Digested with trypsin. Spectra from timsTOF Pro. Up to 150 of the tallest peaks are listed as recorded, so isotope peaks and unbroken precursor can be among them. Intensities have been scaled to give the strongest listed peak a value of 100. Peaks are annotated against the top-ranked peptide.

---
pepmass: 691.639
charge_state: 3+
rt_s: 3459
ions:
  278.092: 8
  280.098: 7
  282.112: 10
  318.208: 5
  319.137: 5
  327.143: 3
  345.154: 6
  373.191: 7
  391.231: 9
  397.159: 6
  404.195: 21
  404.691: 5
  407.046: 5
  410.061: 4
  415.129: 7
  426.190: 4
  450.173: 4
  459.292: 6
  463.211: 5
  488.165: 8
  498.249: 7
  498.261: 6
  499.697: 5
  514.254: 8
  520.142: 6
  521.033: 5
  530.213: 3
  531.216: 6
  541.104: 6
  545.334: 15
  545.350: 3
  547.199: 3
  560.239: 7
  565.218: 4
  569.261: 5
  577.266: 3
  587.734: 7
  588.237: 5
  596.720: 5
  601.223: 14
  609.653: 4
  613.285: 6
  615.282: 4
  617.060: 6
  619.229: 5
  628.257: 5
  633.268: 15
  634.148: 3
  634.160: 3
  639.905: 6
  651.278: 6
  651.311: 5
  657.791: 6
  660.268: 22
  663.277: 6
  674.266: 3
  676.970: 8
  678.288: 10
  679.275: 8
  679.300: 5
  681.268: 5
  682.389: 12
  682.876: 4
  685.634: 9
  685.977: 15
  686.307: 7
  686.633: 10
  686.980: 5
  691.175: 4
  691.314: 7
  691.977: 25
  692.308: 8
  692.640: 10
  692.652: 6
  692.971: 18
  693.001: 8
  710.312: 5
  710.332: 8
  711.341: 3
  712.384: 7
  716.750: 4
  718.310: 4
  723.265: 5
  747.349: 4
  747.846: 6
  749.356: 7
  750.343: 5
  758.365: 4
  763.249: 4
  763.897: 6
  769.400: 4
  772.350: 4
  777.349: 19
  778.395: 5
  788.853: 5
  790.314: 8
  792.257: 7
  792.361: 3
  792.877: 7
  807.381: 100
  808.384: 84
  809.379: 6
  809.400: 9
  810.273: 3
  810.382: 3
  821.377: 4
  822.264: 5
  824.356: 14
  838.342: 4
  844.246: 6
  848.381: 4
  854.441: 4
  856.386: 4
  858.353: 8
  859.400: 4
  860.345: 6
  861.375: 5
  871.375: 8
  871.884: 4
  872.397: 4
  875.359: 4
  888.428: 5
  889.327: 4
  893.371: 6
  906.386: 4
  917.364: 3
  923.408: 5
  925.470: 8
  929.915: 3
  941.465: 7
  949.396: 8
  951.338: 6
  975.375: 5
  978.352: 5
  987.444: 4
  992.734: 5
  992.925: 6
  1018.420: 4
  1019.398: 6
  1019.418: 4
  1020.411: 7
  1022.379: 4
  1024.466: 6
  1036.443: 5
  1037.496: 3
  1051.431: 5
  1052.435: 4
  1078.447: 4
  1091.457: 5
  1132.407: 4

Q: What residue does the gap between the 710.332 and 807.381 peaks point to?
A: Taking the difference yields 97.049, in agreement with proline (P), residue mass 97.053.

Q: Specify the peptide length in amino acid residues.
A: Residues: 17.

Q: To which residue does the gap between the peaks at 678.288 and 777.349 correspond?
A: Between the peaks lies a gap of 99.061, matching valine (V), for which the residue mass is 99.068.

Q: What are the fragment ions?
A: 498.261 y3 +WHR | 613.285 y4 +D | 710.332 y5 +P | 807.381 y6 +P | 404.195 y6++ | 1037.496 y8 +MV | 678.288 b5 | 777.349 b6 +V | 949.396 b8 +DG | 1036.443 b9 +S | 888.428 y7-H2O | 345.154 b3-H2O | 660.268 b5-H2O | 875.359 b7-NH3 | 1018.420 b9-H2O | 1019.418 b9-NH3 | 749.356 a6 | 685.634 p-H2O+++ | 685.977 p-NH3+++ | 686.307 p-NH3+++ iso1 | 711.341 y5 iso1 | 808.384 y6 iso1

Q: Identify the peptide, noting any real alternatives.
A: NTFWEVDGSMVPPDWHR
Assignment confidence: 99%
Other possibilities: none in contention

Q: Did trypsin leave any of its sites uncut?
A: No.